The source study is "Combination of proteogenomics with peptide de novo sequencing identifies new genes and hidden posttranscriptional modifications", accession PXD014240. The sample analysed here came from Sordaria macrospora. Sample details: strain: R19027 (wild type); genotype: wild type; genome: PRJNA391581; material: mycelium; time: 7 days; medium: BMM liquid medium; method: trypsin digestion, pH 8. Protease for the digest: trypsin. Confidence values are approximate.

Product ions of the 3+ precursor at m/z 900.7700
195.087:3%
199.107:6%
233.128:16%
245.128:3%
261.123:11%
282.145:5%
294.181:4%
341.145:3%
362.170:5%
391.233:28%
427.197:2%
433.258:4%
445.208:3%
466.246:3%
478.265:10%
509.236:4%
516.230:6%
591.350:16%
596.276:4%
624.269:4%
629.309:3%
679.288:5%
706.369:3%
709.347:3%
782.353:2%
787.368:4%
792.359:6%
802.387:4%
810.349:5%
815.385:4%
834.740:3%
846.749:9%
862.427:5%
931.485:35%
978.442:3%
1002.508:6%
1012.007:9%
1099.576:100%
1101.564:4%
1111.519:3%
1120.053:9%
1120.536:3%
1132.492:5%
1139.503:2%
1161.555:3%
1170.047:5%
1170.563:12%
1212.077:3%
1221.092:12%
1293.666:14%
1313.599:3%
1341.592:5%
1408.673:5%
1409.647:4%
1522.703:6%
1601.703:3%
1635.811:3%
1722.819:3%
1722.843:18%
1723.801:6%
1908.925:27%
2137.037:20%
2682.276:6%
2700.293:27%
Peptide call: YPTTTDLWSLNDGHPAPQDLSPFK (confidence 99%)
Calculated monoisotopic mass: 2699.2867 Da | Share of listed intensity explained: 73% | Backbone bonds with an ion: 18 of 23 | Protein: Heterokaryon incompatibility domain-containing protein (SMACR_08522, A0A8S8ZHQ2) | Protein positions: 59-82 | Protein's organism: Sordaria macrospora
Explained peaks:
294.181,y2 +FK
391.233,y3 +P
478.265,y4 +S
591.350,y5 +L
706.369,y6 +D
931.485,y8 +PQ
466.246,y8^2+
1002.508,y9 +A
1099.576,y10 +P
1293.666,y12 +GH
1408.673,y13 +D
1522.703,y14 +N
1635.811,y15 +L
1722.843,y16 +S
1908.925,y17 +W
2137.037,y19 +DL
261.123,b2 +YP
362.170,b3 +T
679.288,b6 +TTD
978.442,b8 +LW
1601.703,b14
1161.555,y21-NH3^2+
1212.077,y22-NH3^2+
445.208,b4-H2O
792.359,b14-H2O^2+
233.128,a2
2700.293,parent
195.087,internal GH
199.107,internal PT
245.128,internal PF
341.145,internal PQD
509.236,internal PAPQD
516.230,internal PTTTD
629.309,internal PTTTDL